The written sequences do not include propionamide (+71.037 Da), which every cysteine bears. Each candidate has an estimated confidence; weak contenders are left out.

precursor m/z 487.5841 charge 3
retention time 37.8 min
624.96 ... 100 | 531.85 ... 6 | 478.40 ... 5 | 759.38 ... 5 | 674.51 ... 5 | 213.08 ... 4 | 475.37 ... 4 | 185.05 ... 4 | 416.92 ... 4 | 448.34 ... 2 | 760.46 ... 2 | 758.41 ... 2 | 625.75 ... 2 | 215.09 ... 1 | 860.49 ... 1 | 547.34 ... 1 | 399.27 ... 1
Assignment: IVWIDGSEEEKR
Conf.: 90%
Modified residues: none
Precursor error: -0.2 ppm
Observed mass: 1459.730 Da
Order not fixed by the main ion series: D5-R12
Fragment assignments: 475.37 -> y(8)++, 531.85 -> y(9)++, 624.96 -> y(10)++, 416.92 -> y(10)+++, 674.51 -> y(11)++, 213.08 -> b(2), 399.27 -> b(3), 759.38 -> y(6)-H2O, 185.05 -> a(2), 760.46 -> y(6)-H2O iso1

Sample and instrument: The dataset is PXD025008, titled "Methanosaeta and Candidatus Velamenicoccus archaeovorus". The sample: run type: fraction series; organism: Methanosaeta and Candidatus Velamenicoccus archaeovorus (enrichment culture); material: cells; medium: methanogenic medium with limonene as carbon source; extract: 10 000 S pellet (10kS cells); fraction: gel slice 02. Protein digestion was performed with trypsin. Instrument: LTQ Orbitrap Velos, CID. Fragment masses are of low resolution, good to about 0.5 m/z.